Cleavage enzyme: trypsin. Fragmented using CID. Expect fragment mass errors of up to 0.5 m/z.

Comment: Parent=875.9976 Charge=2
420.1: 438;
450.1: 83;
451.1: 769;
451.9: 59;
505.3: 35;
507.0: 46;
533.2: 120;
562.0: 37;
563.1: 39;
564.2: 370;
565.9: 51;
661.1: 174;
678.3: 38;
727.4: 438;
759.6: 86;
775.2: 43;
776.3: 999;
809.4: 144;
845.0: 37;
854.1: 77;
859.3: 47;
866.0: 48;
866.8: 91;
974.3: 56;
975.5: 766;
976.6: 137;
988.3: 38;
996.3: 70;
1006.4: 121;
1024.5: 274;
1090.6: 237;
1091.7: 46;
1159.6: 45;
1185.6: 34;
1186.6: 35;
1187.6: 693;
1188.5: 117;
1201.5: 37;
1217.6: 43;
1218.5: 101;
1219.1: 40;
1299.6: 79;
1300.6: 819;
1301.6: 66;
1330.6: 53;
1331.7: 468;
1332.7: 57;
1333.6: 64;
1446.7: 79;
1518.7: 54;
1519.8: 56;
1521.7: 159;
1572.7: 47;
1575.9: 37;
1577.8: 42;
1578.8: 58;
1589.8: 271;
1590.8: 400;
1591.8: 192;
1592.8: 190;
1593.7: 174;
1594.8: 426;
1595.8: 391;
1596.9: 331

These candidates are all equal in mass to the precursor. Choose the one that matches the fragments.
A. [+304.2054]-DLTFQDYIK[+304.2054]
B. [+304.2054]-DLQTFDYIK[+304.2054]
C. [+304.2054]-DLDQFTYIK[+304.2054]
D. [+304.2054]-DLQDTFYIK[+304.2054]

D; [+304.2054]-DLQDTFYIK[+304.2054]. The number of matched b and y ions is 10 for A, 12 for B, 12 for C and 14 for D.

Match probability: 0.99
Labelled peaks: 420.1 (b1); 451.1 (y1); 451.9 (y1+i); 505.3 (a2); 533.2 (b2); 564.2 (y2); 661.1 (b3); 727.4 (y3); 776.3 (b4); 859.3 (b5-H2O); 866.8 (precursor-H2O^2); 975.5 (y5); 976.6 (y5+i); 1006.4 (b6-H2O); 1024.5 (b6); 1090.6 (y6); 1091.7 (y6+i); 1187.6 (b7); 1188.5 (b7+i); 1201.5 (y7-NH3); 1218.5 (y7); 1300.6 (b8); 1301.6 (b8+i); 1331.7 (y8); 1332.7 (y8+i)